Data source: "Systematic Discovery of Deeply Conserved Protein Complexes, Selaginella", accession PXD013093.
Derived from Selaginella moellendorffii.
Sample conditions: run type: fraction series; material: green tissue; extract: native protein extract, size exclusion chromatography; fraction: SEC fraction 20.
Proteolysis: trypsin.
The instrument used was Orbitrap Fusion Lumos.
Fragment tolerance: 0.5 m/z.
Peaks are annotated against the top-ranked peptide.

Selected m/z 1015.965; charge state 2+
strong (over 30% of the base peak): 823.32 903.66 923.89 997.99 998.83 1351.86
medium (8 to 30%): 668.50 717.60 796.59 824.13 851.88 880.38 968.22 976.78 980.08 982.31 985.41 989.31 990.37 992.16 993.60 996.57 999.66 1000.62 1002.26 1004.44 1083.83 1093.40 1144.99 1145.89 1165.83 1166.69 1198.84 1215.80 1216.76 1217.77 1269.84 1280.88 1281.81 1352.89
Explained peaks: y7 at 717.60; y8 +W at 903.66; y10 +FD at 1165.83; y11 +D at 1280.88; y12 +A at 1351.86; y15^2 +PPV at 823.32; y16^2 +G at 851.88; y17^2 +G at 880.38; y18^2 +S at 923.89; y10 M+1 at 1166.69; y11 M+1 at 1281.81; y12 M+1 at 1352.89
Sequence: ANSGGPPVADFDWGTGETPR, 99%
Modifications: none
Explained intensity: 40%
Residues whose order the peaks leave open: A1-N2, P6-V8, F11-D12, G14-R20